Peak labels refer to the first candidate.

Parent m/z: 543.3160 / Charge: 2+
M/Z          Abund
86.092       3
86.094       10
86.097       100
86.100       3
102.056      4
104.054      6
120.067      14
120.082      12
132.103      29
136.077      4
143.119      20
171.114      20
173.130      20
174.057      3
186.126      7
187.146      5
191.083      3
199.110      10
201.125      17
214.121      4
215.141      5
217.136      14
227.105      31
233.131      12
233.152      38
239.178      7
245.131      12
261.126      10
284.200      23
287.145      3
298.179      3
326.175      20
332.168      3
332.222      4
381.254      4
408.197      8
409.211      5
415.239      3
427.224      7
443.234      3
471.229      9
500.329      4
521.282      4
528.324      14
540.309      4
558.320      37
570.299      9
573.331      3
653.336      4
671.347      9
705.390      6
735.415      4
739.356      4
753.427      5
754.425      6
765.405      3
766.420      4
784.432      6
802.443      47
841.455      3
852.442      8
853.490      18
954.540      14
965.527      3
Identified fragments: 132.103 is y1 +L, 233.152 is y2 +T, 332.222 is y3 +V, 558.320 is y5 +PE, 705.390 is y6 +F, 802.443 is y7 +P, 171.114 is b2 +GL, 284.200 is b3 +L, 381.254 is b4 +P, 528.324 is b5 +F, 754.425 is b7 +PE, 853.490 is b8 +V, 954.540 is b9 +T, 215.141 is y2-H2O, 540.309 is y5-H2O, 784.432 is y7-H2O, 143.119 is a2, 500.329 is a5, 173.130 is internal VT-CO, 199.110 is internal PE-CO, 201.125 is internal VT, 217.136 is internal PF-CO, 227.105 is internal PE, 245.131 is internal PF, 326.175 is internal PEV, 427.224 is internal PEVT, 471.229 is internal PFPE, 570.299 is internal PFPEV, 671.347 is internal PFPEVT, 86.097 is imm. L/I, 102.056 is imm. E, 120.082 is imm. F
Top hit: GLLPFPEVTL - 0.99
Formula: C53H84N10O14; Intensity explained: 78%; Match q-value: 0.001; From protein: Protein ELYS (AHCTF1, Q8WYP5); Location: 11-20; Observed mass: 1084.617 Da

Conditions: The sample analysed here came from Homo sapiens. Conditions of this sample: run type: fraction series; strain: SK-N-MC expressing HLA-A*02:01; material: cells; health: Ewing sarcoma; treatment: interferon gamma; dose: 100 IU/mL; time: 24 h; extract: HLA class I peptides (bb7.2 immunoprecipitation); fraction: 7. The workflow contained no protease digestion step. Fragmentation was carried out by HCD, with Orbitrap Fusion as the instrument.